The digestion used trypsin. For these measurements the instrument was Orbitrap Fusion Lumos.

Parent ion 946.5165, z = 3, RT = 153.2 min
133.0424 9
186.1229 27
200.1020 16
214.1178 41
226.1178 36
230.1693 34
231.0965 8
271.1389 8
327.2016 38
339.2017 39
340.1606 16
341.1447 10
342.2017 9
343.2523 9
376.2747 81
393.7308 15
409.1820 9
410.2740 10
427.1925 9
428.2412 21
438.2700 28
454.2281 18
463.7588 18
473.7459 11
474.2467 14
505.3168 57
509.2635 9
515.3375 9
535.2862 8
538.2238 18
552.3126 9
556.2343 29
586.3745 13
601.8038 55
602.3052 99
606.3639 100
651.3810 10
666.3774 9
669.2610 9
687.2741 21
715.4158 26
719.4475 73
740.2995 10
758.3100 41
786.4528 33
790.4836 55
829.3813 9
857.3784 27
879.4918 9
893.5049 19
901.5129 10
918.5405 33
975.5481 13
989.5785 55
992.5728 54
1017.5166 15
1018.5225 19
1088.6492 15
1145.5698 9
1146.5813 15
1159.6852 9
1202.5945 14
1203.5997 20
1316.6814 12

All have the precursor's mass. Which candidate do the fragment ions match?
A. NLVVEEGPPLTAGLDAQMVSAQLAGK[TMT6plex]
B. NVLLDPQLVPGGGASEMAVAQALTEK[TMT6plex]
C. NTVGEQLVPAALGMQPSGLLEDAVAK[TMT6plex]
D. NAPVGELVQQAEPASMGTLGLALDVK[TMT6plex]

Candidate B: NVLLDPQLVPGGGASEMAVAQALTEK[TMT6plex]. Matches among the b and y ions: 2 for A, 13 for B, 2 for C and 2 for D.

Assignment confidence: 99%
Peak labels: {"a2": 186.1229, "AQ internal": 200.1020, "b2": 214.1178, "PQ internal": 226.1178, "cleaved tag": 230.1693, "TE internal": 231.0965, "AQA internal": 271.1389, "b3": 327.2016, "PQL internal": 339.2017, "PGGGA internal": 340.1606, "DPQ internal": 341.1447, "LLD internal": 342.2017, "y1": 376.2747, "PGGGAS internal": 427.1925, "PQLV internal": 438.2700, "LDPQ internal": 454.2281, "y2": 505.3168, "y3": 606.3639, "y4": 719.4475, "y5": 790.4836, "b8": 893.5049, "y6-NH3": 901.5129, "y6": 918.5405, "b9-NH3": 975.5481, "y7": 989.5785, "b9": 992.5728, "y8": 1088.6492, "y9": 1159.6852}